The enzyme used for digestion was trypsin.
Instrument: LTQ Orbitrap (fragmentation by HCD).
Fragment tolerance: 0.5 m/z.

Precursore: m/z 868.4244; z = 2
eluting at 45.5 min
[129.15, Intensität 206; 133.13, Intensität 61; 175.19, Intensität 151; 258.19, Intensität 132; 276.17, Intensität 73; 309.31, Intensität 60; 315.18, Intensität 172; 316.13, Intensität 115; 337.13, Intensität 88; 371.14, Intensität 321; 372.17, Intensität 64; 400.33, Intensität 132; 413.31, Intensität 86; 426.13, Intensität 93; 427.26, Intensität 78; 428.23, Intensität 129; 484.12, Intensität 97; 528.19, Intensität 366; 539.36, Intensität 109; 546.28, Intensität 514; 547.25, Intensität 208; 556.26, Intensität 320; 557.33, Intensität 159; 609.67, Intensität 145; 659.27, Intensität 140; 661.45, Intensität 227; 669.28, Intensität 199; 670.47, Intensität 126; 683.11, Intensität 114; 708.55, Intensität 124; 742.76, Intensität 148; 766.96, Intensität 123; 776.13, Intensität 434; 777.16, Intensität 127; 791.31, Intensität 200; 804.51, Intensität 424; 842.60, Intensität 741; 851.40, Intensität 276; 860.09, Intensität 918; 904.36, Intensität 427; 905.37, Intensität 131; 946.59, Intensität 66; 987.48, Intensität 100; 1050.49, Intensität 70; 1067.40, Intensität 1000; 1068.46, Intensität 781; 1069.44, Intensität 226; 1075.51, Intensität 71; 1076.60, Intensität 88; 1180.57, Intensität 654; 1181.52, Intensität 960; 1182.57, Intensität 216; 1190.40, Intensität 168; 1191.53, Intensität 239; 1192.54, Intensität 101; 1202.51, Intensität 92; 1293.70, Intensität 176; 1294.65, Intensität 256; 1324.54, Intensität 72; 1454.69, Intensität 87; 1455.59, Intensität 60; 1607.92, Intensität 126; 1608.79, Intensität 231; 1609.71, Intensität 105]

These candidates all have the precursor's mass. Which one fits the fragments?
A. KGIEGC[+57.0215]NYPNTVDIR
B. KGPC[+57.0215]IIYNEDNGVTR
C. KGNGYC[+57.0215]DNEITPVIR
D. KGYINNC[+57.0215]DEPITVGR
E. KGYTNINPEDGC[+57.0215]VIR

Option: B; peptide: KGPC[+57.0215]IIYNEDNGVTR. Matched b and y ions per candidate: 6 for A, 16 for B, 5 for C, 7 for D and 6 for E.

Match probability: 99%
Annotated peaks: y1 at 175.19 | y2 at 276.17 | y5 at 546.28 | y6 at 661.45 | y8 at 904.36 | y9 at 1067.40 | y10 at 1180.57 | y11 at 1293.70 | y13 2+ at 776.13 | y14 at 1607.92 | y14 2+ at 804.51 | b5 at 556.26 | b6 at 669.28 | b8 at 946.59 | b9 at 1075.51 | b10 at 1190.40 | y2-H2O at 258.19 | y9-NH3 at 1050.49 | y13-H2O 2+ at 766.96 | b4-NH3 at 426.13 | b5-NH3 at 539.36 | a5 or y5-H2O at 528.19 | y5 iso1 at 547.25 | b5 iso1 at 557.33 | y8 iso1 at 905.37 | y9 iso1 at 1068.46